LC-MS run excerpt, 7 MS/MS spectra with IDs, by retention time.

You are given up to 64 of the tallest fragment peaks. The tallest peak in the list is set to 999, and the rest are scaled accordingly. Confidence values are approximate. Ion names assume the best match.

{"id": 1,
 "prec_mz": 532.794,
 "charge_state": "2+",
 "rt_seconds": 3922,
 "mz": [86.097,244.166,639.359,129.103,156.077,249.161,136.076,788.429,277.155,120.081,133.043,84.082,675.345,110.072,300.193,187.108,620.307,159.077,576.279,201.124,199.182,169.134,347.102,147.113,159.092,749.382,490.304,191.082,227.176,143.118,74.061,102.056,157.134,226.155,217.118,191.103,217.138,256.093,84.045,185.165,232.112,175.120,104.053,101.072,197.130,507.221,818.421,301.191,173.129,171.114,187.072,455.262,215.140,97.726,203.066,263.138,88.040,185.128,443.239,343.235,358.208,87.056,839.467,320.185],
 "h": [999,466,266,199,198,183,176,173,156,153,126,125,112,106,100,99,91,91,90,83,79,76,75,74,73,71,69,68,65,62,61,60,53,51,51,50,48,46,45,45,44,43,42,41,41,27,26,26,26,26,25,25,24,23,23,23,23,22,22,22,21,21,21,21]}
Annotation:
- 175.120: y1 +R
- 576.279: y5
- 675.345: y6 +V
- 788.429: y7 +L
- 277.155: b2 +LY
- 249.161: a2
- 74.061: imm(T)
- 84.045: imm(E-H2O)
- 86.097: imm(L/I)
- 87.056: imm(N)
- 102.056: imm(E)
- 136.076: imm(Y)
Best match: LYLVNTEGR
Confidence: 95%
Matched intensity: 36%; Bond coverage: 4 of 8

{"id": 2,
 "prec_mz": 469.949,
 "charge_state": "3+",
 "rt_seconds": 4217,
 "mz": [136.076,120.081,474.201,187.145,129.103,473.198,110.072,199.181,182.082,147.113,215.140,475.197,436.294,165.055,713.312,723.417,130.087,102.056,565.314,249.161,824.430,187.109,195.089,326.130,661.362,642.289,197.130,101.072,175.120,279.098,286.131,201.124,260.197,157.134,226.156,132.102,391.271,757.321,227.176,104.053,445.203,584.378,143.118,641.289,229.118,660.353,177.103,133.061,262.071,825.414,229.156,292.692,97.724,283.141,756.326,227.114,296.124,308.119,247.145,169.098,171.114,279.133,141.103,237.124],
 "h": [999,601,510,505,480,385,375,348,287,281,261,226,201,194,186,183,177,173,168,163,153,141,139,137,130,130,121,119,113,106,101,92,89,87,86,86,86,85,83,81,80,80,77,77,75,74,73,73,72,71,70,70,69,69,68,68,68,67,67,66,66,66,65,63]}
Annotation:
- 147.113: y1 +K
- 260.197: y2 +I
- 187.145: y3(2+) +L
- 226.156: b2 +KP
- 436.294: b4 +PL
- 129.103: y1-H2O
- 130.087: y1-NH3
- 101.072: imm(Q)
- 102.056: imm(E)
Best match: KPPLLDNQELIK
Confidence: 90%
Matched intensity: 20%; Bond coverage: 5 of 11

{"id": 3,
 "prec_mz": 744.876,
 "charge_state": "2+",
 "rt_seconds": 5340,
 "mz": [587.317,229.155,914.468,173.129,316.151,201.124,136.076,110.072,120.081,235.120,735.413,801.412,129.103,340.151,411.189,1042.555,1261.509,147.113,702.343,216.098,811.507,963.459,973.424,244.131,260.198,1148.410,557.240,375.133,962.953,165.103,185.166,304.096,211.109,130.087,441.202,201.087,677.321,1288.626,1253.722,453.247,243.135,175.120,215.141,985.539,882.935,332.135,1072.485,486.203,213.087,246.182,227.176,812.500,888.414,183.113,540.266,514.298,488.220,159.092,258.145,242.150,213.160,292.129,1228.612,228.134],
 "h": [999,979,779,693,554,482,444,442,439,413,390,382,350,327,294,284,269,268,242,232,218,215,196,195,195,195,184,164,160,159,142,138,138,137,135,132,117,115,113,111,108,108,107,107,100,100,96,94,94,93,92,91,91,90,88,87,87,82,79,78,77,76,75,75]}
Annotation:
- 147.113: y1 +K
- 587.317: y5
- 702.343: y6 +D
- 801.412: y7 +V
- 985.539: y9 +AI
- 1042.555: y10 +G
- 1288.626: y12 +DM
- 201.124: b2 +SI
- 316.151: b3 +D
- 129.103: y1-H2O
- 130.087: y1-NH3
- 258.145: y2-NH3
- 183.113: b2-H2O
- 486.203: b5-H2O
- 557.240: b6-H2O
- 173.129: a2
- 242.150: GAI internal
- 304.096: DMG internal
- 375.133: DMGA internal
Best match: SIDMGAIVDPSQQK
Confidence: 99%
Matched intensity: 37%; Bond coverage: 8 of 13

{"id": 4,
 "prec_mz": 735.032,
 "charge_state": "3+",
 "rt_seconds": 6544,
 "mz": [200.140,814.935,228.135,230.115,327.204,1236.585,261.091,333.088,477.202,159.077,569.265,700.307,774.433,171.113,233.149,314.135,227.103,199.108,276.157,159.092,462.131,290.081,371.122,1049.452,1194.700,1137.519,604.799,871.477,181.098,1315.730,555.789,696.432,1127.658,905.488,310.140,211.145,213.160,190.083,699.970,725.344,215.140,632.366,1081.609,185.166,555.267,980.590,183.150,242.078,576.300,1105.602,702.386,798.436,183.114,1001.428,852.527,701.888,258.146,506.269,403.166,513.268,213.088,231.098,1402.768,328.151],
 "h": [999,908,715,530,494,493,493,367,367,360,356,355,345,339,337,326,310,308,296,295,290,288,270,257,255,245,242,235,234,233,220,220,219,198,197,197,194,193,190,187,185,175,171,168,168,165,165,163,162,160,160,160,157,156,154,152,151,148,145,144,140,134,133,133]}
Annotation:
- 276.157: y2 +EK
- 576.300: y5 +GKD
- 774.433: y7 +VV
- 905.488: y8 +M
- 1105.602: y10 +SI
- 1315.730: y12 +PI
- 1402.768: y13 +S
- 701.888: y13(2+)
- 814.935: y15(2+) +PE
- 871.477: y16(2+) +L
- 333.088: b3 +DGC[+57.0215]
- 462.131: b4 +E
- 258.146: y2-H2O
- 314.135: PES internal
- 403.166: C[+57.0215]EL internal
- 702.386: y13(2+) isotope
Best match: DGC[+57.0215]ELPESPISIMVVGKDEK
Confidence: 99%
Matched intensity: 25%; Bond coverage: 10 of 19

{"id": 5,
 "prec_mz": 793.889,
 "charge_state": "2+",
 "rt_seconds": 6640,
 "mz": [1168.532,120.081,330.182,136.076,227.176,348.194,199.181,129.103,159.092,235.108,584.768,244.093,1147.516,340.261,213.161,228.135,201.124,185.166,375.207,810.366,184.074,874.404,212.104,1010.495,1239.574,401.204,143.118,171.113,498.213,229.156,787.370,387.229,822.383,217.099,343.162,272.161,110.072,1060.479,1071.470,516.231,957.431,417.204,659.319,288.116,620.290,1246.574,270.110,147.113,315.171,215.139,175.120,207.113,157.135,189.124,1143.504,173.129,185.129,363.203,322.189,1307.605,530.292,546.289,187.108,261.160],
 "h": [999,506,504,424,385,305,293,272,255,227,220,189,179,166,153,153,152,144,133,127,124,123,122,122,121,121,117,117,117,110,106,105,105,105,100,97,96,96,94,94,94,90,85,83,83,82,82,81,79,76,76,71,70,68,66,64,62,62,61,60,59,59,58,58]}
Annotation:
- 175.120: y1 +R
- 322.189: y2 +F
- 810.366: y6
- 957.431: y7 +F
- 1071.470: y8 +N
- 1168.532: y9 +P
- 584.768: y9(2+)
- 1239.574: y10 +A
- 620.290: y10(2+)
- 235.108: b2 +FS
- 348.194: b3 +L
- 217.099: b2-H2O
- 330.182: b3-H2O
- 207.113: a2
- 272.161: SLA internal
- 120.081: imm(F)
Best match: FSLAPNFTEEEFR
Confidence: 90%
Matched intensity: 38%; Bond coverage: 8 of 12

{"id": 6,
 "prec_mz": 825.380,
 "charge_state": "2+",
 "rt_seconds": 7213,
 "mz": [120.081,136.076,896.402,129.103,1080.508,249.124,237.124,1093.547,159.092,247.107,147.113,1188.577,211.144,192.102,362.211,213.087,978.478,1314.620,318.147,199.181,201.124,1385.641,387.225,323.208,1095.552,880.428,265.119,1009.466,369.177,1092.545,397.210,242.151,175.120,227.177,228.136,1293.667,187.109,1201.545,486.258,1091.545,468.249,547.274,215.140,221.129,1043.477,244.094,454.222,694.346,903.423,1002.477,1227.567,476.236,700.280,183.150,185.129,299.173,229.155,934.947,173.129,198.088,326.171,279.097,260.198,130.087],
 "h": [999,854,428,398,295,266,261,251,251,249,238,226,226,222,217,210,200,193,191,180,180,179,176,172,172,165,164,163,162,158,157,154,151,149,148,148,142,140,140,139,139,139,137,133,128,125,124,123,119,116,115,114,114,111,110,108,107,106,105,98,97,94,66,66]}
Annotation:
- 147.113: y1 +K
- 476.236: y4 +EEA
- 547.274: y5 +A
- 694.346: y6 +F
- 880.428: y7 +W
- 1009.466: y8 +E
- 1080.508: y9 +A
- 1227.567: y10 +F
- 1314.620: y11 +S
- 1385.641: y12 +A
- 265.119: b2 +YT
- 129.103: y1-H2O
- 130.087: y1-NH3
- 201.124: y2-NH3
- 247.107: b2-H2O
- 318.147: b3-H2O
- 237.124: a2
- 120.081: imm(F)
- 136.076: imm(Y)
- 159.092: imm(W)
Best match: YTASFAEWFAEEAK
Confidence: 99%
Matched intensity: 44%; Bond coverage: 10 of 13

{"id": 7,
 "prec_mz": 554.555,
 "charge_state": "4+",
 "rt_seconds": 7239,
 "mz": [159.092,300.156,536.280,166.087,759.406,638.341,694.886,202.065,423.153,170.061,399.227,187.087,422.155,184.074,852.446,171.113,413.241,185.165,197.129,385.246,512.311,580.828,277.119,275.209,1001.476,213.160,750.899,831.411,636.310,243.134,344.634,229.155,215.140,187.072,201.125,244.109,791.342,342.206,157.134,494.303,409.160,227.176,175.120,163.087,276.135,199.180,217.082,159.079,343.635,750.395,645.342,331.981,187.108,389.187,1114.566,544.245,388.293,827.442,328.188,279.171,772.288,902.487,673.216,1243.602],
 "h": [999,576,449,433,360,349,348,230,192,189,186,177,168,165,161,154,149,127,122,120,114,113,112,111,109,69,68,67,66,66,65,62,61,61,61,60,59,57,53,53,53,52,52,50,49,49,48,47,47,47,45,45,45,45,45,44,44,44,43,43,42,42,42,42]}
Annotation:
- 275.209: y2 +KK
- 388.293: y3 +L
- 580.828: y9(2+)
- 638.341: y10(2+) +D
- 694.886: y11(2+) +L
- 759.406: y12(2+) +E
- 852.446: y13(2+) +W
- 171.113: b2 +LG
- 300.156: b3 +E
- 413.241: b4 +I
- 512.311: b5 +V
- 750.395: y12-H2O(2+)
- 750.899: y12-NH3(2+)
- 494.303: b5-H2O
- 385.246: a4
- 159.079: GE-CO internal
- 185.165: IV-CO internal
- 187.072: GE internal
- 213.160: IV internal
- 215.140: EI-CO internal
- 243.134: EI internal
- 342.206: EIV internal
- 399.227: GEIV internal
- 544.245: WELD internal
- 159.092: imm(W)
Best match: LGEIVWELDEVRQEMLKK
Confidence: 99%
Matched intensity: 54%; Bond coverage: 10 of 17

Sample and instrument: Species: Nematostella vectensis. Conditions of this sample: material: whole polyps (3 females pooled); strain: North Carolina population; treatment: control (20 °C, normal conditions). Protein cleavage by trypsin. The mass spectrometer used was Q Exactive, with HCD as the fragmentation method.